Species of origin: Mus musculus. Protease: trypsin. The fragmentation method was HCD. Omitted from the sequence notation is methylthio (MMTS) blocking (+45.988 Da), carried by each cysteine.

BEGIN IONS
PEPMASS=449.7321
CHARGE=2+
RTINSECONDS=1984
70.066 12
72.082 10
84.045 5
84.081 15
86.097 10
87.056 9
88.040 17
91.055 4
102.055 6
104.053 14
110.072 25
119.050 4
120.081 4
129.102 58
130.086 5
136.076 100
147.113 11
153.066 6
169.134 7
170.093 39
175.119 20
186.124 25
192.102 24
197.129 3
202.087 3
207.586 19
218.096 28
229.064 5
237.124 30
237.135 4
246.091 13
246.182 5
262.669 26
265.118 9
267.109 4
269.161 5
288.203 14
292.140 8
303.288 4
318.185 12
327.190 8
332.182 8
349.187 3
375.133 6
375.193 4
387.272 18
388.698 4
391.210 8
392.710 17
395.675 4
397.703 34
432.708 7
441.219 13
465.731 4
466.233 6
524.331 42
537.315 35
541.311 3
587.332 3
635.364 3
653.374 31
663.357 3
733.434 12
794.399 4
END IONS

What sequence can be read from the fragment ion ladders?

Charge 2+ and m/z 449.7321 put the neutral mass of the precursor at 897.450 Da.

y ladder from the C-terminus, baseline water + proton = 19.018:
y1 175.119: +156.101 = R
y2 288.203: +113.084 = L/I
y3 387.272: +99.069 = V
y4 524.331: +137.059 = H
y5 653.374: +129.043 = E
MH+ - last y ion: 245.08 = a gap that could be M + N

b ladder as read from the N-terminus, with a proton (1.007) as the base:
b2 246.091: +245.084 = a gap that could be M + N
b3 375.133: +129.042 = E

So far the sequence reads <gap 245.084>EHVLR, with masses in place of the unread parts. L = Leu or Ile.

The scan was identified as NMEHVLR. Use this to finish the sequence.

The gap of 245.084 is NM, calculated 245.083.
Whole peptide: calculated 897.449 Da, measured 897.450.

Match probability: 99%
Matched peaks: Imm-V = 72.082, Imm-E-H2O = 84.045, Imm-L/I = 86.097, a(1) = 87.056, Imm-E = 102.055, Imm-M = 104.053, Imm-H = 110.072, y(1) = 175.119, a(2) = 218.096, b(2)-NH3 = 229.064, b(2) = 246.091, y(4)(2+) = 262.669, y(2) = 288.203, y(5)-H2O(2+) = 318.185, y(5)(2+) = 327.190, b(3) = 375.133, y(3) = 387.272, y(6)(2+) = 392.710, p-NH3(2+) = 441.219, y(4) = 524.331, y(5)-H2O = 635.364, y(5) = 653.374